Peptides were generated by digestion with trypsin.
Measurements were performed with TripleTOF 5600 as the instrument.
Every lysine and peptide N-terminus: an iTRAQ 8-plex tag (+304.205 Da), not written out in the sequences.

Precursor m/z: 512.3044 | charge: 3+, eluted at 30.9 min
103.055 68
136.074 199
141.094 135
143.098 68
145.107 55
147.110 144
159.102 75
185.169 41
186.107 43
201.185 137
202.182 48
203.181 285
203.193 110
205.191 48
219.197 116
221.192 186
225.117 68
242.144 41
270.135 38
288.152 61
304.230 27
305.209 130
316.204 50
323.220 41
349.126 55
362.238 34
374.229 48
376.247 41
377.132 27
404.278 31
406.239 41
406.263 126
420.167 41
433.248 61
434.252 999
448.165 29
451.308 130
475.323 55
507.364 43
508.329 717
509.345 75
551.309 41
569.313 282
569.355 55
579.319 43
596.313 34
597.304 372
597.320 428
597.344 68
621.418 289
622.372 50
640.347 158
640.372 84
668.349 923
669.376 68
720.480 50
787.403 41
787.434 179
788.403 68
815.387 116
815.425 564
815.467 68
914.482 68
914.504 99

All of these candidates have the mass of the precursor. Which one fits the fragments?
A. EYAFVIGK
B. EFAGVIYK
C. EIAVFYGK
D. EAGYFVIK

(A)
Looking at matched b and y ions, we get 9 for A, 2 for B, 3 for C and 2 for D.

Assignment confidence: firm, 99%
What each peak is:
451.308 y1
508.329 y2
621.418 y3
720.480 y4
551.309 y7(2+)
434.252 b1
597.320 b2
668.349 b3
815.425 b4
914.482 b5
579.319 b2-H2O
406.263 a1
569.313 a2
640.372 a3
136.074 immonium Y
305.209 intact tag